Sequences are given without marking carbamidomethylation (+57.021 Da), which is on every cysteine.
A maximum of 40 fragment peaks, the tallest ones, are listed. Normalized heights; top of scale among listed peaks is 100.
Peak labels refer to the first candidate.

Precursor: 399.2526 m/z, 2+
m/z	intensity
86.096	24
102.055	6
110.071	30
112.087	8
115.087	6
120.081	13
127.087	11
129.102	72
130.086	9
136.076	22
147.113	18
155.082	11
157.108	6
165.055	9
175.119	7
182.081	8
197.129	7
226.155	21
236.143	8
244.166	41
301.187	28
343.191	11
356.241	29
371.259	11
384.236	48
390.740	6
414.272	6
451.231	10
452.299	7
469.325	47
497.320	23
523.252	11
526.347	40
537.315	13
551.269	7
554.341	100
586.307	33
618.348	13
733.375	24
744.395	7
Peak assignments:
| m/z | ion |
|---|---|
| 147.113 | y1 +K |
| 244.166 | y2 +P |
| 301.187 | y3 +G |
| 414.272 | y4 +L |
| 384.236 | b4 |
| 497.320 | b5 +L |
| 554.341 | b6 +G |
| 129.102 | y1-H2O |
| 130.086 | y1-NH3 |
| 226.155 | y2-H2O |
| 537.315 | b6-NH3 |
| 356.241 | a4 |
| 469.325 | a5 |
| 526.347 | a6 |
| 390.740 | precursor-NH3^2 |
| 86.096 | imm. L/I |
| 112.087 | imm. R-NH3 |
Possible sequences:
  RGAVLGPK 0.95
Intensity explained: 66%
Bond coverage: 4 of 7
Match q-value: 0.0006
Source protein: Large ribosomal subunit protein uL3 (rpl-3, P50880)
Neutral mass: 796.491 Da
Specificity: one end was not made by the enzyme
Order not shown by the fragments: R1-V4

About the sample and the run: Sample species: Caenorhabditis elegans. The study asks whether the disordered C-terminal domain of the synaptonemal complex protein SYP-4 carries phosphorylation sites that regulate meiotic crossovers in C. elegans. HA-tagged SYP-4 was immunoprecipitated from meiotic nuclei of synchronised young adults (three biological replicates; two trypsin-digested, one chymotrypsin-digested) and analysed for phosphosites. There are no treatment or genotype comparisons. The sample: strain: syp-4::ha(ie29); gfp::cosa-1(meIs8); genotype: HA-tagged SYP-4, GFP-tagged COSA-1; material: meiotic nuclei from germline; time: young adult (48 hours after L1); medium: peptone-enriched nematode growth medium with E. coli OP50; treatment: bait: anti-HA antibody (SYP-4::HA); extract: anti-HA immunoprecipitation, in-gel digestion. enzyme=chymotrypsin.